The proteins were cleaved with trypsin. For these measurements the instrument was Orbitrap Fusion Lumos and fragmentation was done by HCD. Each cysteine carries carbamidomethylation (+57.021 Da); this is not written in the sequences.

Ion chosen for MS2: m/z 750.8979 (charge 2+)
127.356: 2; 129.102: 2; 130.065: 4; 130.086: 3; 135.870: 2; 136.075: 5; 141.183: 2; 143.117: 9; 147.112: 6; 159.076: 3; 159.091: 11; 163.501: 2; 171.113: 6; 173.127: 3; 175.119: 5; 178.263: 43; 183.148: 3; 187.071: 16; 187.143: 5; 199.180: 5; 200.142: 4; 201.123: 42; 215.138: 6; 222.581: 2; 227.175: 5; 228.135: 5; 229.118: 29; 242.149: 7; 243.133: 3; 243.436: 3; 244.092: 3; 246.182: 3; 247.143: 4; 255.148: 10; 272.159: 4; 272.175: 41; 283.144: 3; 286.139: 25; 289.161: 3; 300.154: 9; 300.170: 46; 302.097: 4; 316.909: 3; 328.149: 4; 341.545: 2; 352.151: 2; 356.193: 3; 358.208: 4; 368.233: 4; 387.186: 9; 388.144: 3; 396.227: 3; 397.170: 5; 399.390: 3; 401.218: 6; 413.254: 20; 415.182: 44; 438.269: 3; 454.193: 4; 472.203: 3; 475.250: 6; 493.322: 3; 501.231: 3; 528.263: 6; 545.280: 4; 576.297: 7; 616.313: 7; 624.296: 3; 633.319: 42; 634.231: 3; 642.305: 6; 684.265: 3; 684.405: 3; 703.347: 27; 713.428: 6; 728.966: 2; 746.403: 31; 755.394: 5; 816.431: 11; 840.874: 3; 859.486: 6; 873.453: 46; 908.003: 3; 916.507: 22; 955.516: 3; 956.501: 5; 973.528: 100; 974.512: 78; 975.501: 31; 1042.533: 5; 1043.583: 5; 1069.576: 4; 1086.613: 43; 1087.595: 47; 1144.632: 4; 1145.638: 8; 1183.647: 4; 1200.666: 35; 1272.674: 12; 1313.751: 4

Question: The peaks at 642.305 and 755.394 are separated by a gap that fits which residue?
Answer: A residue mass of 113.084, that of leucine or isoleucine (L/I), matches the observed gap of 113.089.

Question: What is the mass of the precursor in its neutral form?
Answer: Subtract 1.00728 from the m/z and multiply the result by 2: 1499.781 Da.

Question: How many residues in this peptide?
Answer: The peptide has 15 residues.

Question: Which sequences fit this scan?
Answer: DLGEIGGIIGTNDVK
Conf.: almost certain

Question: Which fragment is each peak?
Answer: 129.102 = y(1)-H2O | 130.086 = y(1)-NH3 | 147.112 = y(1) | 201.123 = a(2) | 228.135 = internal IGG | 229.118 = b(2) | 246.182 = y(2) | 272.159 = internal IGT | 286.139 = b(3) | 300.154 = internal LGE | 387.186 = a(4) | 388.144 = internal GTND | 397.170 = b(4)-H2O | 415.182 = b(4) | 475.250 = y(4) | 528.263 = b(5) | 576.297 = y(5) | 624.296 = b(7)-H2O | 633.319 = y(6) | 642.305 = b(7) | 746.403 = y(7) | 755.394 = b(8) | 859.486 = y(8) | 916.507 = y(9) | 955.516 = y(10)-H2O | 956.501 = y(10)-NH3 | 973.528 = y(10) | 1086.613 = y(11) | 1272.674 = y(13)
Probably co-isolated: WLLLTGISAQQNR/2 at m/z 750.42, with 175.119 = y(1) | 289.161 = y(2) | 300.170 = b(2) | 413.254 = b(3) | 545.280 = y(4) | 616.313 = y(5) | 684.405 = b(6) | 703.347 = y(6) | 816.431 = y(7) | 873.453 = y(8) | 1200.666 = y(11) | 1313.751 = y(12)